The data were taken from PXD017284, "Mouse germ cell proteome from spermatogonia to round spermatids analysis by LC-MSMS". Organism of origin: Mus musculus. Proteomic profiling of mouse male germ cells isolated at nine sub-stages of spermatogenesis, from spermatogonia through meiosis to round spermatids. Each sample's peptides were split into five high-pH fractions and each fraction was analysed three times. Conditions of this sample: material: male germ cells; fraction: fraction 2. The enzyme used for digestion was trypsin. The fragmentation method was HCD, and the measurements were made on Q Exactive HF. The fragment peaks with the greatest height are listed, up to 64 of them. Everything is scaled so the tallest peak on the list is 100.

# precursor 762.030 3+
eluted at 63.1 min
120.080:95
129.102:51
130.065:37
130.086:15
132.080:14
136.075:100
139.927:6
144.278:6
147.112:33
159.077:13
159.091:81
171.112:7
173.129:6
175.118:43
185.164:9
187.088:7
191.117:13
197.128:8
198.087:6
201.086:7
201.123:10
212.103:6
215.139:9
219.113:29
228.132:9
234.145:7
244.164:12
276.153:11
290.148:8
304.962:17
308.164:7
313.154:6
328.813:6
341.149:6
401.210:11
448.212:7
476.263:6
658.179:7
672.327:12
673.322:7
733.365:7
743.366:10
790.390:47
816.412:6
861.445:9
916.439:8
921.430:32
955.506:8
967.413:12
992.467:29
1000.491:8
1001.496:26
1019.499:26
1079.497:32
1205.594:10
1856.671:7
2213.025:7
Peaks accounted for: {"y1+": 147.112, "y2+": 276.153, "y4+": 476.263, "y6+": 733.365, "y7+": 790.390, "y8+": 921.430, "y9+": 992.467, "y10+": 1079.497, "b8+": 861.445, "b10+": 1019.499, "b11+": 1205.594, "y1-H2O+": 129.102, "y1-NH3+": 130.086, "y2-NH3++": 130.065, "b10-H2O+": 1001.496, "b13-H2O++": 673.322, "internal AS": 159.077, "internal TV-CO": 173.129, "internal AF-CO": 191.117, "internal AE": 201.086, "internal TV": 201.123, "internal AF": 219.113, "internal AFA": 290.148, "Imm-F": 120.080, "Imm-W": 159.091}
Assignment: KDKAEAFASAWSAMGQETVEK
Confidence in the match: near certain, 99%
Other contenders: n/a
Formula: C99H154N26O34S; Calculated mass: 2283.0841 Da; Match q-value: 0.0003; Taxon: Mus musculus; Observed mass: 2283.068 Da